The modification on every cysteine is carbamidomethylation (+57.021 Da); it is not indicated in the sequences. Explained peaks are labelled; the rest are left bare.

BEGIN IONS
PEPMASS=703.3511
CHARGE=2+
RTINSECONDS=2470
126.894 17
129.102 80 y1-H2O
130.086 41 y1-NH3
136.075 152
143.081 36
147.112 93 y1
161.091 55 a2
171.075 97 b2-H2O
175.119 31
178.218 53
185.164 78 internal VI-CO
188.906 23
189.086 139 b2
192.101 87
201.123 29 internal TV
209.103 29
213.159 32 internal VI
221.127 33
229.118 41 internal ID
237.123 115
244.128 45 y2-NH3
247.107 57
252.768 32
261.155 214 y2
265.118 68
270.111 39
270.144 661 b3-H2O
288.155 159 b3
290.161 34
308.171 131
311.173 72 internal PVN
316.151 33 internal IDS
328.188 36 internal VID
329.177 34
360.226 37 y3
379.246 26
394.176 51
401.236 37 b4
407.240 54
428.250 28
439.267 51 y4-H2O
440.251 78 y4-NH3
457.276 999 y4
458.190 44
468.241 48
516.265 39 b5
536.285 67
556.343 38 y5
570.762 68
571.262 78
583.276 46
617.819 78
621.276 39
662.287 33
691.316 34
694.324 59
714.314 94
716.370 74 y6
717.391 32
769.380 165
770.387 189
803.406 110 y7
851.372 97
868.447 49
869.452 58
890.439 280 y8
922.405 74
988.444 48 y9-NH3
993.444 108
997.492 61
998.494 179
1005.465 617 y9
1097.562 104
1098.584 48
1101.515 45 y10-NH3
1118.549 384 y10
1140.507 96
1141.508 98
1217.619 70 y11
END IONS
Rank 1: STVIDSSCVPVNK
Probability correct: 0.99
Next best: none in contention
Mods: only the fixed ones
Chemical formula: C58H100N16O22S
Monoisotopic mass: 1404.6919 Da
Precursor mass error: -3.0 ppm
Explained intensity: 60%
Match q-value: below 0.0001
Protein's organism: Homo sapiens
Residues whose order the peaks leave open: S1-T2
Probable second peptide in the scan: YTFAAHMDGTYK, 2+, precursor 702.81. Ions: b2 265.118, y4 468.241, b6 691.316, y6 714.314, y7 851.372, y8 922.405, y9 993.444, y10 1140.507

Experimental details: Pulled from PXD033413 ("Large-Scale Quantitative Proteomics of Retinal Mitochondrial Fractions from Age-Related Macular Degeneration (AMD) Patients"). Species of origin: Homo sapiens. Experimental condition: material: retinal pigment epithelium, organelle-enriched fraction; clinical group: early AMD (Minnesota Grading System stage 2). The proteins had been digested by trypsin. MS used: Orbitrap Fusion Lumos.